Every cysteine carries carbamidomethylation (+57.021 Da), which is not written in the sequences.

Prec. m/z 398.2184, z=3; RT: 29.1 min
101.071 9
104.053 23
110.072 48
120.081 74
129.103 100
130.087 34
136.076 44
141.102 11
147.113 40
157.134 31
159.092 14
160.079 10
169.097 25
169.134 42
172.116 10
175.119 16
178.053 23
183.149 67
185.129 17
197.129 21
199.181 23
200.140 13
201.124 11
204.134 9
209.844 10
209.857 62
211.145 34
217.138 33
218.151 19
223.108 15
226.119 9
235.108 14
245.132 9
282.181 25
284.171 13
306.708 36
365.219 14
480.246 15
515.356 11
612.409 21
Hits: {"PLMTAAKDFAK": "99%"}
PTMs: none
Molecular formula: C54H89N13O15S
Theoretical neutral mass: 1191.6322 Da
Mass error: +1.0 ppm
Intensity explained: 42%
Cleavages seen: 5 of 10
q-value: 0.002
Peptide ends: one end was not made by the enzyme
Order not shown by the fragments: P1-L2, M3-K7
Matched peaks: 104.053 = immonium M | 120.081 = immonium F | 129.103 = y1-H2O | 130.087 = y1-NH3 | 147.113 = y1 | 183.149 = a2 | 200.140 = y2-H2O | 201.124 = y2-NH3 | 211.145 = b2 | 218.151 = y2 | 365.219 = y3 | 480.246 = y4

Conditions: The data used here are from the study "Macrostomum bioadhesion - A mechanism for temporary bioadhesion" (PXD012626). organism=Macrostomum lignano. The sample: strain: DV1. For digestion, trypsin was used. Acquisition: HCD on Q Exactive.